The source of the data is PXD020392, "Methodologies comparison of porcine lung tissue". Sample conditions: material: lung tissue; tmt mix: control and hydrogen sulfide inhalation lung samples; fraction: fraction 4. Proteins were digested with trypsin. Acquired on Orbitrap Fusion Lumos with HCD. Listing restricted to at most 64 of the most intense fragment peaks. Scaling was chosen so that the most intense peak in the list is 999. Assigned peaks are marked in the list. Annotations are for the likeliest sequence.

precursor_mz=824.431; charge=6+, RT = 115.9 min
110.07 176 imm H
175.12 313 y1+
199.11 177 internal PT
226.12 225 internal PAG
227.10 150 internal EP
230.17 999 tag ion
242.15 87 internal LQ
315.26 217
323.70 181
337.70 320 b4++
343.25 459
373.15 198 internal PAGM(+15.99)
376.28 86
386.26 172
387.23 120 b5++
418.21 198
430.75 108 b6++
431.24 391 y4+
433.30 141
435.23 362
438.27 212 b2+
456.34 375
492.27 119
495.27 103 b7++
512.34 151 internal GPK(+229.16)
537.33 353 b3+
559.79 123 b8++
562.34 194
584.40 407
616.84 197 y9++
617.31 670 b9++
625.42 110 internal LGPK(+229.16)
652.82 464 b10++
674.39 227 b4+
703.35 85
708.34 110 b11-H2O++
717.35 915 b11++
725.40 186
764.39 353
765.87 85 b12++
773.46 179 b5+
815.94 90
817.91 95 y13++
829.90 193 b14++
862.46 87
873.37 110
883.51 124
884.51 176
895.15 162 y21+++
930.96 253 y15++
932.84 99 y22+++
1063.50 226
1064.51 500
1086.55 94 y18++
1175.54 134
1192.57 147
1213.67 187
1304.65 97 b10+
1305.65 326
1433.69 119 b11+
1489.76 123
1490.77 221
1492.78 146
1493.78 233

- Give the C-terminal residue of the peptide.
  Arginine (R).

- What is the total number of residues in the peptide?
  It contains 40 residues.

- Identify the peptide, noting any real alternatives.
  (+229.16)-AHVHVSEEDAEPAGM(+15.99)LQVLGPK(+229.16)PTLPEGTEDTVK(+229.16)EDAANR (almost certain, 99%)